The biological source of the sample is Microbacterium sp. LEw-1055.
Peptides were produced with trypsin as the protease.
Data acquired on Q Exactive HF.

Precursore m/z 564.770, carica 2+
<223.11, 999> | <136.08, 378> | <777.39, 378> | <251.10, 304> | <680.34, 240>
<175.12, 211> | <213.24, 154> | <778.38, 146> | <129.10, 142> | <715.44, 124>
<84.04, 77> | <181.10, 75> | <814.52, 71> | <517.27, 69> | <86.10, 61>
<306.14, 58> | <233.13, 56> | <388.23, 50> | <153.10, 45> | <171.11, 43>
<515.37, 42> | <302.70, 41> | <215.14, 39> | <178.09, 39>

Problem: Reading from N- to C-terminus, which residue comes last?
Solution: It is arginine (R).

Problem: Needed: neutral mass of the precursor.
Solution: 1127.525 Da, found by subtracting 1.00728 from the m/z and multiplying the difference by 2.

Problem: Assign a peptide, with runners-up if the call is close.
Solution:
1) SYTPYENVR (0.99)

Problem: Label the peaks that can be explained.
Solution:
- Imm-E-H2O, 84.04
- Imm-Y, 136.08
- y1, 175.12
- a2, 223.11
- b2, 251.10
- y3, 388.23
- y4, 517.27
- y5, 680.34
- y6, 777.39

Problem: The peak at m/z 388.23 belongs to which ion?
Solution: The ion y3 accounts for m/z 388.23: the last 3 residues (NVR), charge 1+.

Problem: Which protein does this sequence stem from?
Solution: Oligopeptidase B (DC432_02015, A0A2T7WWQ9, Microbacterium testaceum), residues 620 to 628.

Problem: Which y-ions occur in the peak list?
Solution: y1, y3, y4, y5 and y6.

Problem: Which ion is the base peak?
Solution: Assignment for m/z 223.11: a2, i.e. the first 2 residues (SY), charge 1+, minus CO.